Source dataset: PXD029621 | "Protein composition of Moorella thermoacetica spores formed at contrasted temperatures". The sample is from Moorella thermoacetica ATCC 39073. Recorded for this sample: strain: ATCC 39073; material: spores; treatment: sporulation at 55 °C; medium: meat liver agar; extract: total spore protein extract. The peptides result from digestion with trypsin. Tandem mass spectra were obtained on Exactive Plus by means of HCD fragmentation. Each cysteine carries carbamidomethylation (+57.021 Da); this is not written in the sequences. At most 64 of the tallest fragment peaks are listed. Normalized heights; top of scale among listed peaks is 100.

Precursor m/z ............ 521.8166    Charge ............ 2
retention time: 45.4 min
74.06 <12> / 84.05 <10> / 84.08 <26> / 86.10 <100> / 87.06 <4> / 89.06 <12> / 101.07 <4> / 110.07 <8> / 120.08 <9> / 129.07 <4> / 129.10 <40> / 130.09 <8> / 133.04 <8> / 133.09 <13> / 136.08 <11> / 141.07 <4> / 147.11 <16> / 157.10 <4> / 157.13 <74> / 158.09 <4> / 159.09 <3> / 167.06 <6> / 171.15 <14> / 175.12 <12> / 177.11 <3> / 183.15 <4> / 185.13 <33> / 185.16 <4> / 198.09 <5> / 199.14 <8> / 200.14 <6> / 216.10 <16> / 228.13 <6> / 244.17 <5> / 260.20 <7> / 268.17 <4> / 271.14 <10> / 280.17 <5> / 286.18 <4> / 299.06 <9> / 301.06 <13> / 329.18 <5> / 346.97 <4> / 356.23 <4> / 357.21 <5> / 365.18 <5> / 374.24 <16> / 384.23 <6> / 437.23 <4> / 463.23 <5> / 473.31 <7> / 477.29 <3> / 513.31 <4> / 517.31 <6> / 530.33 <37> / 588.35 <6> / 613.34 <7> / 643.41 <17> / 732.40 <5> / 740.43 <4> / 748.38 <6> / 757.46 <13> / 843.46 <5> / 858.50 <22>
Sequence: ALTNLGVNIK (0.99)
Mods: none | Chemical formula: C46H83N13O14 | Calculated monoisotopic mass: 1041.6182 Da | Share of listed intensity explained: 70% | Bond coverage: 8 of 9 | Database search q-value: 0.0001 | Precursor neutral mass: 1041.619 Da
Explained peaks:
| m/z | ion |
|---|---|
| 74.06 | T immonium |
| 84.08 | K-NH3 immonium |
| 86.10 | L/I immonium |
| 87.06 | N immonium |
| 129.10 | y1-H2O |
| 130.09 | y1-NH3 |
| 147.11 | y1 |
| 157.10 | int(GV) |
| 157.13 | a2 |
| 185.13 | b2 |
| 198.09 | int(TN-H2O) |
| 200.14 | int(NL-CO) |
| 216.10 | int(TN) |
| 228.13 | int(NL) |
| 260.20 | y2 |
| 268.17 | b3-H2O |
| 271.14 | int(GVN) |
| 286.18 | b3 |
| 329.18 | int(LTN) |
| 356.23 | y3-H2O |
| 357.21 | y3-NH3 |
| 374.24 | y3 |
| 384.23 | int(NLGV) |
| 473.31 | y4 |
| 477.29 | y9-H2O²⁺ |
| 513.31 | b5 |
| 530.33 | y5 |
| 643.41 | y6 |
| 740.43 | y7-NH3 |
| 757.46 | y7 |
| 858.50 | y8 |